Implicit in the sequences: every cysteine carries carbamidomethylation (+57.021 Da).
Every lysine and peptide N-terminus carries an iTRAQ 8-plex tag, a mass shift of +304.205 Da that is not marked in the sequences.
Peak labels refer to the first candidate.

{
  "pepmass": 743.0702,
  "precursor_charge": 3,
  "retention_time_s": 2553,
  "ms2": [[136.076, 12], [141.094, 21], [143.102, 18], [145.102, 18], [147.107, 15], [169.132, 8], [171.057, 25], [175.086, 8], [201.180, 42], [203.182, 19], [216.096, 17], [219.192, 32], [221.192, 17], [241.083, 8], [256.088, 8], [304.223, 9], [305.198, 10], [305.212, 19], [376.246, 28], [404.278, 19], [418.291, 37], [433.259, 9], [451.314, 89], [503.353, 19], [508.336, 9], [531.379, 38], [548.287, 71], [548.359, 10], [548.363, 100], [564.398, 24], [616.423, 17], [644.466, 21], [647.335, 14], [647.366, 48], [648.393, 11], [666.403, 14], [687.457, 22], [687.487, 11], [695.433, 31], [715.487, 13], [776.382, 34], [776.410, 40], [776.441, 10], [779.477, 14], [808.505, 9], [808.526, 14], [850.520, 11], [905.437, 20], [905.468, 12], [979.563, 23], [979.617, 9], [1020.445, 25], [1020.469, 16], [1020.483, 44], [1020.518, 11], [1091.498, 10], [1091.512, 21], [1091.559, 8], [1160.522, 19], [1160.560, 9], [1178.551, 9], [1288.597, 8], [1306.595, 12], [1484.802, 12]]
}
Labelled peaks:
451.314	y1
548.363	y2
695.433	y3
808.526	y4
376.246	b1
548.287	b3
647.366	b4
776.410	b5
905.437	b6
1020.483	b7
1091.512	b8
1178.551	b9
1306.595	b10
1160.522	b9-H2O
1288.597	b10-H2O
305.212	cleaved tag
Rank 1: AGDVEEDASQLIFPK
Est. probability: 99%
Theoretical neutral mass: 2226.1993 Da
Intensity explained: 42%
Species: Mus musculus
Precursor neutral mass: 2226.189 Da
Residues whose order the peaks leave open: G2-D3

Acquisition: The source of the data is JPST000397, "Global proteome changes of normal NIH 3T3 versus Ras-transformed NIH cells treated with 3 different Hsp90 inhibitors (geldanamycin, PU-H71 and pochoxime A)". The analysed material came from Mus musculus. Experimental condition: material: cultured fibroblast cells; time: 24 h treatment; medium: DMEM with 10% fetal bovine serum; mixed in run: normal NIH-3T3 and Ras-transformed NIH-3T3 cells treated with vehicle (DMSO), geldanamycin, PU-H71 or pochoxime A. Digestion of the proteins employed trypsin. Spectrometer: TripleTOF 5600.